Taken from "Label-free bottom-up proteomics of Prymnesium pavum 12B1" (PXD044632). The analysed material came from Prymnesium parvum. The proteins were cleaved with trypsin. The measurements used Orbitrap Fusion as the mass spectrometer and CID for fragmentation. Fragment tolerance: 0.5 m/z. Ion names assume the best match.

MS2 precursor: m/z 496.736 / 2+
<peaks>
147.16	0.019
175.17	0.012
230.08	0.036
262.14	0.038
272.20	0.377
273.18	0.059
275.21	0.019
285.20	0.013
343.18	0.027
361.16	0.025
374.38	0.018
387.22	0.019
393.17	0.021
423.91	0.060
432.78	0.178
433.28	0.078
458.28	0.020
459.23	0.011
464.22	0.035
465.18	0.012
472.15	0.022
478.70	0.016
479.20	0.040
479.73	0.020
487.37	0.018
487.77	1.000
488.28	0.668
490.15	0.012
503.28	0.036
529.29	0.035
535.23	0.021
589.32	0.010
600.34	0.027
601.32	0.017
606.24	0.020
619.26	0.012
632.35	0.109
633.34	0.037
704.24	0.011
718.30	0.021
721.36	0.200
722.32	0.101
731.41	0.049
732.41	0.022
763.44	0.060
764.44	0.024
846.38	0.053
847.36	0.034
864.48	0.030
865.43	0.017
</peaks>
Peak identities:
y1	147.16
b3	230.08
y2	275.21
b4-H2O	343.18
b4	361.16
y7++	432.78
b5-H2O	472.15
precursor-H2O++	487.77
y4	503.28
b6	619.26
y5	632.35
y5 iso1	633.34
b7	718.30
y6	763.44
y6 iso1	764.44
y7	864.48
y7 iso1	865.43
Assignment: GATMEEVQK [very strong, 99%]
Mods: none
Formula: C40H69N11O16S
Theoretical neutral mass: 991.4644 Da